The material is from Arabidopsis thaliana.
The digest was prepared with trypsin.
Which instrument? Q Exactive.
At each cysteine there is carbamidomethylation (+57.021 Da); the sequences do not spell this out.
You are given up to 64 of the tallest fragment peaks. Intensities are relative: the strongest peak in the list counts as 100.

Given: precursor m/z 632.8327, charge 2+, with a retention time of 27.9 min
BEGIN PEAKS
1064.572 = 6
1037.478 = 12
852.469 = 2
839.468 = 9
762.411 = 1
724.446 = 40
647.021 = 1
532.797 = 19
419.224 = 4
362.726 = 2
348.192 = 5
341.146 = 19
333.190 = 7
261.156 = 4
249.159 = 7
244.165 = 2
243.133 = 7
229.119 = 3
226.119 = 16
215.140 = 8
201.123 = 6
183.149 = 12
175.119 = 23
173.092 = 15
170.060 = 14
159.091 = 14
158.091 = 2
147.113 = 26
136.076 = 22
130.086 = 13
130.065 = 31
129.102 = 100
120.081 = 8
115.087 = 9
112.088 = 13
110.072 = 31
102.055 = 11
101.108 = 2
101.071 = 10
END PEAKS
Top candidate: KVVEEFNASNK
Reliability: 0.90
Close rivals: AEPQDPIRNPK (confidence 0.05)
Modifications: none | Elemental formula: C55H89N15O19 | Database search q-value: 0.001 | Observed mass: 1263.651 Da | Residues the ladder does not order: K1-V2, V3-N7
Identified fragments (first sequence):
a1 101.108
immonium E 102.055
immonium F 120.081
y1-H2O 129.102
y1-NH3 130.086
y1 147.113
y2 261.156
y3 348.192
y4 419.224
y9 1037.478